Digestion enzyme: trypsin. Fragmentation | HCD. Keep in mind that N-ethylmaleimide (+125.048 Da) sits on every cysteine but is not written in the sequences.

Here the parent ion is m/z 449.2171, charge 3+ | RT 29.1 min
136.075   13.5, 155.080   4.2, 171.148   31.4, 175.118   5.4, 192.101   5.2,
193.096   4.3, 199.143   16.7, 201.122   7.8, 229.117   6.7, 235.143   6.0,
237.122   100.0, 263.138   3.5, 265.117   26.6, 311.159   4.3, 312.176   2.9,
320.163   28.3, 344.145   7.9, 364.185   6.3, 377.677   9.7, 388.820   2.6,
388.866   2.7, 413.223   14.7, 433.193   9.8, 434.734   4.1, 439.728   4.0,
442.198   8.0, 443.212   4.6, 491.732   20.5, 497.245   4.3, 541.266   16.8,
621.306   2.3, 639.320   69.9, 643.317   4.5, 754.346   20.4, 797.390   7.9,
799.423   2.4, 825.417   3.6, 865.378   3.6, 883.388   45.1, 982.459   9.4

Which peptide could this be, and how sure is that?
* TYVVEDPETHR, 0.99

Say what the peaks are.
ion	m/z
y1	175.118
y2	312.176
y3	413.223
y5	639.320
y5 2+	320.163
y6	754.346
y6 2+	377.677
y7	883.388
y7 2+	442.198
y8	982.459
y8 2+	491.732
y9 2+	541.266
b2	265.117
b3	364.185
y5-H2O	621.306
y5-H2O 2+	311.159
y7-H2O	865.378
y7-H2O 2+	433.193
a2	237.122
parent-H2O 3+	443.212
VV-CO internal	171.148
VV internal	199.143
VE-CO internal	201.122
VE internal	229.117
YV-CO internal	235.143
YV internal	263.138
VED internal	344.145
Y immonium	136.075

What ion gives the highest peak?
The peak at m/z 237.122 is assigned to a2, which represents the first 2 residues (TY), charge 1+, minus CO.

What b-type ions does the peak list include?
b2 and b3.